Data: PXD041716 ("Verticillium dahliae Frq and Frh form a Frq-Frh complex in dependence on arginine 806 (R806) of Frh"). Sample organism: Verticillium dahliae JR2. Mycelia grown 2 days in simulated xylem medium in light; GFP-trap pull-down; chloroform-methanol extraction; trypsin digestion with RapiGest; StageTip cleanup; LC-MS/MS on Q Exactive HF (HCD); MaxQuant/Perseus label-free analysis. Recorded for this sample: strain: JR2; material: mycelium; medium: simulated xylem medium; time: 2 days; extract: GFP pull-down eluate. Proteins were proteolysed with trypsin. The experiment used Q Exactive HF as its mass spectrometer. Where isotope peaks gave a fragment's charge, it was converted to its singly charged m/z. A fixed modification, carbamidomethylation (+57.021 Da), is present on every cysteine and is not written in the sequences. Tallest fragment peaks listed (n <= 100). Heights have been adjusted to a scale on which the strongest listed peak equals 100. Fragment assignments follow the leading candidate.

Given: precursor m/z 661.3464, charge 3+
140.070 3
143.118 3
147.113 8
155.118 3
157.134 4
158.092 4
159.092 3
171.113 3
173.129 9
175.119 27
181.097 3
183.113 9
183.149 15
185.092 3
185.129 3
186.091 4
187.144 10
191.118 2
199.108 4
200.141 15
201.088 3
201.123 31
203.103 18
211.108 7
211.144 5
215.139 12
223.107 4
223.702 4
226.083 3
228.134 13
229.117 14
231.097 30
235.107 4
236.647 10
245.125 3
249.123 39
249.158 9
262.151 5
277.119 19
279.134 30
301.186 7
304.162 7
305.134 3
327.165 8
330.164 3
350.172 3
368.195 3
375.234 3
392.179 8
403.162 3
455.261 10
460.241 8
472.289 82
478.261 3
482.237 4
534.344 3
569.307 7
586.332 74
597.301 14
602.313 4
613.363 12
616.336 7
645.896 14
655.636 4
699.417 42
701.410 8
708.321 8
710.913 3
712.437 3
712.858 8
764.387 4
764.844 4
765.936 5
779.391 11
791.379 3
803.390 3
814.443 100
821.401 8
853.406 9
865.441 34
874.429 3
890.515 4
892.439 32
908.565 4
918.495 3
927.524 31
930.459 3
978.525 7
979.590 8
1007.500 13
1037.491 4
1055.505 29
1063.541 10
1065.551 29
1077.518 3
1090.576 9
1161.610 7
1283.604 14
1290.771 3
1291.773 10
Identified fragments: y7+ at 814.443 | y4+ at 472.289 | y5+ at 586.332 | y6+ at 699.417 | a2+ at 249.123 | b8+ at 892.439 | y8+ at 927.524 | LS internal at 201.123 | b9+ at 1055.505 | y1+ at 175.119 | b2+ at 277.119 | PL-CO internal at 183.149 | b11+ at 1283.604 | LD internal at 229.117 | y4-NH3++ at 228.134 | TL internal at 215.139 | y4-NH3+ at 455.261 | TL-CO internal at 187.144 | y4++ at 236.647 | LS-H2O internal at 183.113 | y9+ at 1090.576 | LS-CO internal at 173.129 | b7+ at 821.401 | b6+ at 708.321 | YLD internal at 392.179 | y5-NH3+ at 569.307 | y10+ at 1161.610 | PL internal at 211.144 | y2+ at 262.151 | LA-CO internal at 157.134 | AY internal at 235.107 | b9-H2O+ at 1037.491 | y1-NH3+ at 158.092 | b7-H2O+ at 803.390 | LA internal at 185.129 | y3+ at 375.234 | y2-NH3+ at 245.125 | b8-H2O+ at 874.429
Candidate peptides:
* FESDKTLAYLDINPLSR [very strong, 99%]
Mods: none
Calculated mass: 1981.0157 Da
Mass error: +0.9 ppm
Backbone bonds with an ion: 12 of 16
Source protein: Adenosine 5'-monophosphoramidase HNT1 (BJF96_g9035, A0A2J8F976)
Location: 23-39
Measured neutral mass: 1981.017 Da
Specificity: one end was not made by the enzyme